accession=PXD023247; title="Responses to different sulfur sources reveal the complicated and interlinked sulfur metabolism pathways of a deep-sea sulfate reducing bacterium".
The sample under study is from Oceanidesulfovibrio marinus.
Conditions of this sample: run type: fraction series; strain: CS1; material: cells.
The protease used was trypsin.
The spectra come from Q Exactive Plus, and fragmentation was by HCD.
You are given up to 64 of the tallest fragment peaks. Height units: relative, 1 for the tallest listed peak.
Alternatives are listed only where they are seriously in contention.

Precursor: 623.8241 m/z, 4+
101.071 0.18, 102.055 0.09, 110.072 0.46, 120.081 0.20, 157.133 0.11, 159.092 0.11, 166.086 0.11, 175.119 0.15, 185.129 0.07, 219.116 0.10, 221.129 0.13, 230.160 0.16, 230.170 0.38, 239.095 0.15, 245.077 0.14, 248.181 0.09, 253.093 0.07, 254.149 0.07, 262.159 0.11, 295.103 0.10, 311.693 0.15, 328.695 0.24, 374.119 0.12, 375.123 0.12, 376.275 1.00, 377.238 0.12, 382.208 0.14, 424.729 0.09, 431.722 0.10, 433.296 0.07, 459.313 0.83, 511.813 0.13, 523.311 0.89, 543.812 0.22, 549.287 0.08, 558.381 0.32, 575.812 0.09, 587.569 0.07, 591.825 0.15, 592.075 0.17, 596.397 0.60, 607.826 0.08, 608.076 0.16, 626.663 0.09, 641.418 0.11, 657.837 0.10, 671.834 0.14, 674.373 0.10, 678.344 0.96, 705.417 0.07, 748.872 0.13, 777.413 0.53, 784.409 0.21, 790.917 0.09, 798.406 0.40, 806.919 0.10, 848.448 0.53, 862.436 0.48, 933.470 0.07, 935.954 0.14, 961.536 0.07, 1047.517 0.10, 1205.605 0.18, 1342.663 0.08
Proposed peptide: [TMT6plex]-FWDVALEDHPGVQM[Oxidation]VM[Oxidation]K[TMT6plex], probability 99%
Modifications: a TMT 6/10/11-plex tag on the N-terminus, oxidation on M14, oxidation on M16 and a TMT 6/10/11-plex tag on K17; Elemental formula: C107[13C]8H176N24[15N]2O31S2; Precursor mass error: +1.1 ppm; Species: Oceanidesulfovibrio marinus
Assignments: 101.07 Q immonium, 102.06 E immonium, 110.07 H immonium, 120.08 F immonium, 157.13 internal AL-CO, 159.09 W immonium, 185.13 internal AL, 230.16 y2-CH4SO^2, 230.17 tag ion, 245.08 internal ED, 253.09 internal DH, 254.15 internal PGV, 262.16 y2^2, 311.69 y3^2, 376.28 y1, 377.24 b1, 382.21 internal PGVQ, 459.31 y2-CH4SO, 523.31 y2, 543.81 y8-CH4SO^2, 558.38 y3-CH4SO, 575.81 y8^2, 607.83 prec-CH4SO^4, 608.08 prec-CH4SO^4 M+1, 671.83 b9^2, 678.34 b3, 705.42 y4-CH4SO, 748.87 b11^2, 777.41 b4, 798.41 b12^2, 848.45 b5, 862.44 b13^2, 935.95 b14^2, 961.54 b6, 1205.61 b8, 1342.66 b9